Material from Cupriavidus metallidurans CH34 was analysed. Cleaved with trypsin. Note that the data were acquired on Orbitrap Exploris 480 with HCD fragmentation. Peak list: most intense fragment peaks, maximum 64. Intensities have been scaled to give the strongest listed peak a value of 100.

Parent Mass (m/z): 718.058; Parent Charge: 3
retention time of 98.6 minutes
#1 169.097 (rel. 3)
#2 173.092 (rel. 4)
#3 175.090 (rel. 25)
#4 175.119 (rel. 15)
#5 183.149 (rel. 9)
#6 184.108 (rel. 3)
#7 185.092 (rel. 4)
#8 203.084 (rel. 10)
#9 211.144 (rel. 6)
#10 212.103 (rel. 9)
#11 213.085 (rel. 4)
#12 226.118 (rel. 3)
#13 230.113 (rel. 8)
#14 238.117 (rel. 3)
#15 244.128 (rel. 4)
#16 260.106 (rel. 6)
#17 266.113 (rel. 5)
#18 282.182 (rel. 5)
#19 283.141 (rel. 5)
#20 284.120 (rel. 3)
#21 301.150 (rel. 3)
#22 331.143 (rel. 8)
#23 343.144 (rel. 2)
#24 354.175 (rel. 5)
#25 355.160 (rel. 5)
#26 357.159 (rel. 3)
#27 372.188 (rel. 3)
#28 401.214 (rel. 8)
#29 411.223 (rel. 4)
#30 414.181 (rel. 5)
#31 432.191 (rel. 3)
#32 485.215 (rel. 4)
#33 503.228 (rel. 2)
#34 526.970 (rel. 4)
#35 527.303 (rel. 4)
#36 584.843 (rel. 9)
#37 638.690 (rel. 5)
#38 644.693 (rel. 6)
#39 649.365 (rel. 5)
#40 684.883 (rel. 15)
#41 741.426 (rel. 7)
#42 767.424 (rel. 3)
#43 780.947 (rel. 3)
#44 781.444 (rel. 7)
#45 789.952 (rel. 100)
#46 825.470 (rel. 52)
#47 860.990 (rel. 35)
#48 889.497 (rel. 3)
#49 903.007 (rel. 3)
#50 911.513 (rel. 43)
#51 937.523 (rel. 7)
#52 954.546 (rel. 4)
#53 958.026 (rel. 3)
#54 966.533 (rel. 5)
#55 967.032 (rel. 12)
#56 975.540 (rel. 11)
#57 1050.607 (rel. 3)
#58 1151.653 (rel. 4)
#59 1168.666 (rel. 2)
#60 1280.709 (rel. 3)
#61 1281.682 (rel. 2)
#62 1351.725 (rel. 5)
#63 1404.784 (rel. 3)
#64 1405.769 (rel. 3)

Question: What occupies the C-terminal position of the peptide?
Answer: That is arginine (R).

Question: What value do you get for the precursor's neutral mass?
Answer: The m/z less the proton mass (1.00728), all multiplied by 3, is 2151.152 Da.

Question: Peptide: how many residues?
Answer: It has 20 residues.

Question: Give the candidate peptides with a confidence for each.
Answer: AMQTAAPLAETLGLQVRPER [high, 99%]

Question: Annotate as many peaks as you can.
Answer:
y14^2: 789.952
y15^2: 825.470
y17^2: 911.513
y16^2: 860.990
a2: 175.090
y12^2: 684.883
y1: 175.119
y18-17^2: 967.032
y18^2: 975.540
b2: 203.084
y10^2: 584.843
internal PL-28: 183.149
internal QT-18: 212.103
y3: 401.214
internal QT: 230.113
b3: 331.143
y8-17: 937.523
y14-17^2: 781.444
y13^2: 741.426
internal MQ: 260.106
internal PL: 211.144
internal APL: 282.182
y18-18^2: 966.533
internal QTA-18: 283.141
y11^2: 649.365
b4-18: 414.181
y12-17: 1351.725
y10-17: 1151.653
y8: 954.546
internal TAA: 244.128
internal TA: 173.092
internal PLAE: 411.223
b5-18: 485.215
b4: 432.191
internal QTAA: 372.188
y17-17^2: 903.007
y9-17: 1050.607
internal QTA: 301.150
internal TAA-18: 226.118
internal AP: 169.097
y14-18^2: 780.947
b5: 503.228

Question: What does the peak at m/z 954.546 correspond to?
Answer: The peak at m/z 954.546 belongs to y8, i.e. the last 8 residues (GLQVRPER), charge 1+.

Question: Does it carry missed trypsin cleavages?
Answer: Zero missed sites.

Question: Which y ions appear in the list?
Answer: y1, y3, y8, y10, y11, y12, y13, y14, y15, y16, y17 and y18.